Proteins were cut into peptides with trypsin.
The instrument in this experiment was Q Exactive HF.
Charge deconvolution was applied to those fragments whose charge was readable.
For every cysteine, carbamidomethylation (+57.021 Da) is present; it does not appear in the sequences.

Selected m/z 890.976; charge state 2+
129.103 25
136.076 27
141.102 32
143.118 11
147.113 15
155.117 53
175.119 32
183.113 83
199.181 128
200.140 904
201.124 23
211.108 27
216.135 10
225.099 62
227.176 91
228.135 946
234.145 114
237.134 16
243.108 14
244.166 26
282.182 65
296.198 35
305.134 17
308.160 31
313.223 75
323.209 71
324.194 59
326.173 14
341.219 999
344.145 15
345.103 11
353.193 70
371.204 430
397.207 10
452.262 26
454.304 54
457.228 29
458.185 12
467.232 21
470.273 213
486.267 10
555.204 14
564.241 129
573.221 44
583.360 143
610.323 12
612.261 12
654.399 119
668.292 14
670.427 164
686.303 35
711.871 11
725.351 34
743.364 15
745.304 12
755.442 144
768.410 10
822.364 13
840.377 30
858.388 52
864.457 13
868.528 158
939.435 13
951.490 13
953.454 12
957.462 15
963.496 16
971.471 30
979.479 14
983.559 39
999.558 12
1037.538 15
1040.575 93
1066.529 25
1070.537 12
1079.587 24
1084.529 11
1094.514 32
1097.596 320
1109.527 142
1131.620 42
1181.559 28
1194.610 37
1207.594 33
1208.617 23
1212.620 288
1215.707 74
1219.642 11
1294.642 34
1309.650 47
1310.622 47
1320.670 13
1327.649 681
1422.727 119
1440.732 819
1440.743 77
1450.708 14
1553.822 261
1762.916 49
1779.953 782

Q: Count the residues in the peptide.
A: Its length is 17 residues.

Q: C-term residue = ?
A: Lysine, i.e. K.

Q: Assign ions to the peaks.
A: {"341.219": "b_3", "228.135": "b_2", "200.140": "a_2", "1440.732": "y_14", "1327.649": "y_13", "371.204": "y_3", "1097.596": "y_11", "1212.620": "y_12", "1553.822": "y_15", "470.273": "y_4", "868.528": "y_8", "755.442": "y_7", "583.360": "y_5", "199.181": "int(LI-CO)", "1422.727": "y_14-H2O", "654.399": "y_6", "234.145": "y_2", "1040.575": "y_10", "227.176": "int(LI)", "313.223": "a_3", "323.209": "b_3-H2O", "353.193": "y_3-H2O", "225.099": "int(HS)", "324.194": "b_3-NH3", "454.304": "b_4", "1310.622": "y_13-NH3", "1309.650": "y_13-H2O", "983.559": "y_9", "1194.610": "y_12-H2O", "457.228": "int(ILDD)", "1181.559": "b_12-NH3", "211.108": "b_2-NH3", "452.262": "y_4-H2O", "129.103": "y_1-H2O", "1079.587": "y_11-H2O", "237.134": "int(VH)", "147.113": "y_1", "344.145": "int(LDD)", "711.871": "y_14-H2O 2+", "345.103": "int(DDGG)", "216.135": "y_2-H2O", "768.410": "y_15-H2O 2+"}

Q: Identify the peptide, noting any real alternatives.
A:
  NLILDDGGDLTALVHSK - 99%

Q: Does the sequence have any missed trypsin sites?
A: None present.

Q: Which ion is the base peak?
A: Assignment for m/z 341.219: b_3, i.e. the first 3 residues (NLI), charge 1+.

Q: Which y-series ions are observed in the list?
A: y1, y2, y3, y4, y5, y6, y7, y8, y9, y10, y11, y12, y13, y14 and y15.

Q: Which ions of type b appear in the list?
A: b2, b3 and b4.